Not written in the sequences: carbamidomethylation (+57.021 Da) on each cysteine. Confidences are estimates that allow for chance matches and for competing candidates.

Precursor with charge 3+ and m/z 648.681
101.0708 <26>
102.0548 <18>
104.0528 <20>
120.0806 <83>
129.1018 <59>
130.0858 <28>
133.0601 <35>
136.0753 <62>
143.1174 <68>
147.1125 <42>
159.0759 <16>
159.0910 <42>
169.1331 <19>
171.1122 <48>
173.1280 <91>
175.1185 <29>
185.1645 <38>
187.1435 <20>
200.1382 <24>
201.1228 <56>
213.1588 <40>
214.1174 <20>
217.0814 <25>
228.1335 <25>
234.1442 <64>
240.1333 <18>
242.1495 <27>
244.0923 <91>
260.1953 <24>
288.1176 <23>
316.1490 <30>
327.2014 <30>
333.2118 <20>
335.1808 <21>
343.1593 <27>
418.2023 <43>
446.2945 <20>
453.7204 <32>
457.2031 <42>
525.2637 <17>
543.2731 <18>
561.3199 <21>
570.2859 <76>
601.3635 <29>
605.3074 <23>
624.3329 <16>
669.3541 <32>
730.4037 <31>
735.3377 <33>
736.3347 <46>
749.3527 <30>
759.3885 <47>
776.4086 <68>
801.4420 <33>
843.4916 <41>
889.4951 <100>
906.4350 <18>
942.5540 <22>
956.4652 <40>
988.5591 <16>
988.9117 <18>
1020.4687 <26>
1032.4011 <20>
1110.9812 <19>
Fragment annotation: imm(Q) at 101.07 | y1-H2O+ at 129.10 | y1-NH3+ at 130.09 | y1+ at 147.11 | y2+ at 234.14 | b2+ at 244.09 | int(TDA) at 288.12 | int(VTD) at 316.15 | int(VNI) at 327.20 | y3+ at 333.21 | b3+ at 343.16 | y4+ at 446.29 | b4+ at 457.20 | y5+ at 561.32 | b5+ at 570.29 | b6+ at 669.35 | y7-NH3+ at 759.39 | y7+ at 776.41 | y15++ at 801.44 | y8+ at 889.50 | b9+ at 956.47 | y9+ at 988.56
Peptide: DQVNIVTDAVLQSDLVSK (confidence 99%)
Modifications: none; Chemical formula: C83H142N22O31; Share of listed intensity explained: 41%; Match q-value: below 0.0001; From protein: Succinate-semialdehyde dehydrogenase (LOC116301406, A0A6P8IHX6); Position in protein: 222-239; Order taken from the database: D1-Q2, T7-A9, Q12-S13

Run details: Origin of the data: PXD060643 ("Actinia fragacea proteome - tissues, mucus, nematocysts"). This one is from Actinia fragacea. The sample: material: nematocysts; extract: SDT buffer protein extract, trypsin digest. Protease for the digest: trypsin. The instrument used was Q Exactive HF.